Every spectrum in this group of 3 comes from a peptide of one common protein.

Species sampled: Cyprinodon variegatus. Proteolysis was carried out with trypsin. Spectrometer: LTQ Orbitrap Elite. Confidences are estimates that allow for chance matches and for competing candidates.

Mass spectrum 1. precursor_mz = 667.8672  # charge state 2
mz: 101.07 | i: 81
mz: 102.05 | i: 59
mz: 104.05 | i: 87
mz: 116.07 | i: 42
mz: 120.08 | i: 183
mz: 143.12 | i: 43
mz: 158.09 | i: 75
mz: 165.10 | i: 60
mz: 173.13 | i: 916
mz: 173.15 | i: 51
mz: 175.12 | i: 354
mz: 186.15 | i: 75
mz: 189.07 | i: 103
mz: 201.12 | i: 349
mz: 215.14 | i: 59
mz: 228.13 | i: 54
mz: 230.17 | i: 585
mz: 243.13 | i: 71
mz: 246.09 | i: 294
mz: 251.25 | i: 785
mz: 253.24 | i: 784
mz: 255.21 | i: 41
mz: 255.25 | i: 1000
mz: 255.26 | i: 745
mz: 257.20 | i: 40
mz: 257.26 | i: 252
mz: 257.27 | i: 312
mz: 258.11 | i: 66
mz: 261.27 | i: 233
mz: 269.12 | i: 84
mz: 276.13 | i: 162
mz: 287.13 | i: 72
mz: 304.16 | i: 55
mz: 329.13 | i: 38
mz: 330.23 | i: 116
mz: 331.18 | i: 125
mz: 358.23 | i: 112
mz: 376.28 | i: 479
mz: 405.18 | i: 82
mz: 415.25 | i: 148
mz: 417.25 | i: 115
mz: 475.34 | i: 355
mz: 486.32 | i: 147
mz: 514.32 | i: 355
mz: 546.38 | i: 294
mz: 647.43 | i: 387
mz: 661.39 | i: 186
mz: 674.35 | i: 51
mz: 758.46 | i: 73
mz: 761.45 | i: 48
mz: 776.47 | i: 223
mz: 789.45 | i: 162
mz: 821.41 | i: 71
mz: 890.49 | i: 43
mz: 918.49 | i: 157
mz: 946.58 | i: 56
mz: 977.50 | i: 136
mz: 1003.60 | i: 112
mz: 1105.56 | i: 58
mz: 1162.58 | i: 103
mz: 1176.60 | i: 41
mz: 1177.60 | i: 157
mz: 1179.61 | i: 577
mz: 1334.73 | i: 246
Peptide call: [TMT6plex]-QGVFQEIER (0.99)
Labelled peaks: [(101.07, "Imm-Q"), (102.05, "Imm-E"), (120.08, "Imm-F"), (158.09, "y1-NH3"), (175.12, "y1"), (230.17, "whole tag"), (287.13, "y2-NH3"), (304.16, "y2"), (330.23, "a1"), (358.23, "b1"), (415.25, "b2"), (417.25, "y3"), (486.32, "a3"), (514.32, "b3"), (661.39, "b4"), (674.35, "y5"), (761.45, "a5"), (789.45, "b5"), (821.41, "y6"), (890.49, "a6"), (918.49, "b6"), (977.50, "y8"), (1334.73, "parent")]

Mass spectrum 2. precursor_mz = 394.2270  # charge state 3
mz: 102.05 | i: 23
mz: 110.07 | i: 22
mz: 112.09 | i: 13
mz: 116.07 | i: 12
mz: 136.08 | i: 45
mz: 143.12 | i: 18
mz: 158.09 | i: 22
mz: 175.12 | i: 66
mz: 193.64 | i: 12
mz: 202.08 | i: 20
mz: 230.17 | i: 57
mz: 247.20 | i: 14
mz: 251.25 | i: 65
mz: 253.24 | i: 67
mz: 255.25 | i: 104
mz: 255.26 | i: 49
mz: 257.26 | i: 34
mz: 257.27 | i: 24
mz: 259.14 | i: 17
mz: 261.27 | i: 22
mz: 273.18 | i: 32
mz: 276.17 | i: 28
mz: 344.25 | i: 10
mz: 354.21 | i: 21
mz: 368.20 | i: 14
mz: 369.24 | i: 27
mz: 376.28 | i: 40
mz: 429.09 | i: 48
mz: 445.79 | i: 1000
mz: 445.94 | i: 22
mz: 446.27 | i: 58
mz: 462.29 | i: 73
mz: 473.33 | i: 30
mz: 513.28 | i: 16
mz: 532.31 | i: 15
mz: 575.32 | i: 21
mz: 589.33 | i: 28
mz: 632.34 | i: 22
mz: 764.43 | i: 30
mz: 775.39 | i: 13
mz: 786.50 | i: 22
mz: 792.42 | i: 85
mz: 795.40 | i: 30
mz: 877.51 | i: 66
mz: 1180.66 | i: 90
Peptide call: [TMT6plex]-RYGEGITR (0.99)
Labelled peaks: [(102.05, "Imm-E"), (112.09, "Imm-R-NH3"), (136.08, "Imm-Y"), (158.09, "y1-NH3"), (175.12, "y1"), (193.64, "b1++"), (230.17, "whole tag"), (259.14, "y2-NH3"), (276.17, "y2"), (368.20, "b4++"), (446.27, "y4"), (532.31, "b2-NH3"), (575.32, "y5"), (589.33, "b3-NH3"), (632.34, "y6"), (764.43, "a5"), (775.39, "b5-NH3"), (792.42, "b5"), (795.40, "y7"), (1180.66, "parent")]

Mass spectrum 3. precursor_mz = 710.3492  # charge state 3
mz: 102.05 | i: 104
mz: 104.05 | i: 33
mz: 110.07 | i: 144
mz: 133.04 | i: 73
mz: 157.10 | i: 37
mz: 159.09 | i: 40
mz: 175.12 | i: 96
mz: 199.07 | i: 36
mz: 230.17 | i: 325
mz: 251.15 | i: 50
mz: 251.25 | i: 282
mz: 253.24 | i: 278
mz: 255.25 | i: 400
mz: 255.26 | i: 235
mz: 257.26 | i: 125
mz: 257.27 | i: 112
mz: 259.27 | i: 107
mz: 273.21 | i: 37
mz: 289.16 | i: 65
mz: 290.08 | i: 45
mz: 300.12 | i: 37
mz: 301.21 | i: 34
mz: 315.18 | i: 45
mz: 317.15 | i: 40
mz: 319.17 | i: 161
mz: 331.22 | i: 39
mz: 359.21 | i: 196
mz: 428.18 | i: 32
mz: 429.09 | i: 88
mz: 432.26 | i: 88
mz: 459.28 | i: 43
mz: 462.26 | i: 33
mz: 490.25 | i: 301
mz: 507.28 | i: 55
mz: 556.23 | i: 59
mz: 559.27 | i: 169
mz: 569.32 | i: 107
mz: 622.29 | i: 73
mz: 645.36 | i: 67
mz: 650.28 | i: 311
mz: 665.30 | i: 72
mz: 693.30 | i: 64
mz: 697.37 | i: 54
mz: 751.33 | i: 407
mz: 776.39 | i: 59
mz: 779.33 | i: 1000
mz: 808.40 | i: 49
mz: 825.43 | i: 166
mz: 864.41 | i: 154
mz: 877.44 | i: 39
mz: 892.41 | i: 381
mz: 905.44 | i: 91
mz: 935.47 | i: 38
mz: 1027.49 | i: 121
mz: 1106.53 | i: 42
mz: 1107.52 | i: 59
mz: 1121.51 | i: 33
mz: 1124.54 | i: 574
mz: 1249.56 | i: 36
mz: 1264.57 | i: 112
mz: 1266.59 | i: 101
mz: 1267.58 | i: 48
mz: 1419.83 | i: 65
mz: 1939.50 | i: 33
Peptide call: [TMT6plex]-EMC[Carbamidomethyl]ELIPSDQQHLSGR (0.99)
Labelled peaks: [(102.05, "Imm-E"), (104.05, "Imm-M"), (110.07, "Imm-H"), (133.04, "Imm-C(cam)"), (175.12, "y1"), (230.17, "whole tag"), (251.15, "internal HL"), (290.08, "internal C[Carbamidomethyl]E"), (300.12, "internal PSD"), (319.17, "y3"), (331.22, "a1"), (359.21, "b1"), (428.18, "internal PSDQ"), (432.26, "y4"), (462.26, "a2"), (490.25, "b2"), (556.23, "internal PSDQQ"), (569.32, "y5"), (622.29, "a3"), (650.28, "b3"), (693.30, "internal PSDQQH"), (697.37, "y6"), (751.33, "a4"), (779.33, "b4"), (808.40, "y7-NH3"), (825.43, "y7"), (864.41, "a5"), (892.41, "b5"), (1027.49, "y9"), (1106.53, "y10-H2O"), (1107.52, "y10-NH3"), (1124.54, "y10")]

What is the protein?
Crystallin, lambda 1 (A0A3Q2D7C1).

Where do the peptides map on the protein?
QGVFQEIER (78-86), RYGEGITR (230-237), EMCELIPSDQQHLSGR (259-274).

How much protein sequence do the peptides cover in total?
Covered: 33 of 292 residues = 11%.